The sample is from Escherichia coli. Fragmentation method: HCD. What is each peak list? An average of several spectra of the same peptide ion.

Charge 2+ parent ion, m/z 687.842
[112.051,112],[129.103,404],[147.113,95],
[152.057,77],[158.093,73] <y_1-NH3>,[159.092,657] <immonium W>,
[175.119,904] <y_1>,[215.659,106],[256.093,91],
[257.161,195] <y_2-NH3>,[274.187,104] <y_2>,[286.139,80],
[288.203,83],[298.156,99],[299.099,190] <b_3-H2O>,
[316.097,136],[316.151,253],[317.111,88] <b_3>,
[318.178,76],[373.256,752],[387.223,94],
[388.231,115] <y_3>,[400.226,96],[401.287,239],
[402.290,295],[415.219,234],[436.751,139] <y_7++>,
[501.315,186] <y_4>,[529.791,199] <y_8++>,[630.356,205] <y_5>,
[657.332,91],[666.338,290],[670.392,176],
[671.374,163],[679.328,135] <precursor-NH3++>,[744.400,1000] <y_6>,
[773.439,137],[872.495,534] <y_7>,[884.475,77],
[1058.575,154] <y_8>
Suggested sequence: GT[Carbamyl]DWKNEINVR
Confidence: very high
Runners-up: none
Calculated mass: 1373.6688 Da | Share of listed intensity explained: 53% | Protein's organism: Escherichia coli